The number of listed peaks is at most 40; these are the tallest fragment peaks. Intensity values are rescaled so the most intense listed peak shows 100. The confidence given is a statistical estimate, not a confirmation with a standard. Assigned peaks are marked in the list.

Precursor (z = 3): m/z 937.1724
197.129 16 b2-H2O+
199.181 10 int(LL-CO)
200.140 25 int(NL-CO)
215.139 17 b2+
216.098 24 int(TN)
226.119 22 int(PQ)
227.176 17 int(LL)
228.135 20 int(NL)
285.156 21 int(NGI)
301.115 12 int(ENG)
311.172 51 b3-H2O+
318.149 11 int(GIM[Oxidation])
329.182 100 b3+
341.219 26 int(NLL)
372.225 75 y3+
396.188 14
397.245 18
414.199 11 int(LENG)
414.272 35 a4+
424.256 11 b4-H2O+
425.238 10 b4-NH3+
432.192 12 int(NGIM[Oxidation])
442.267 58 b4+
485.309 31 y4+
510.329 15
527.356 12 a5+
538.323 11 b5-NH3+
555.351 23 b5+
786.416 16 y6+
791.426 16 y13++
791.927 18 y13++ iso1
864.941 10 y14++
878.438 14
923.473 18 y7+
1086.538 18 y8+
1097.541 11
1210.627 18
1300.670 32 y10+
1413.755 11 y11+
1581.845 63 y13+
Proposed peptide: LTNLLLENGIM[Oxidation]PAITLYHWDLPQK (confidence 99%)
PTMs: oxidation on M11
Backbone bonds with an ion: 13 of 23
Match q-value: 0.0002
Protein match: Beta-glucosidase A (bglA, P26208)
Residues: 104-127

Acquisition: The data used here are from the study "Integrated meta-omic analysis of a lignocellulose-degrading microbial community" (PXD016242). Recorded for this sample: organism: SEM1b microbial consortium (Ruminiclostridium thermocellum, Coprothermobacter proteolyticus, Methanothermobacter thermautotrophicus and others); material: cells from culture; medium: spruce cellulose medium; time: 23 h. The proteins underwent trypsin digestion. The mass spectrometer used was Q Exactive, with HCD as the fragmentation method.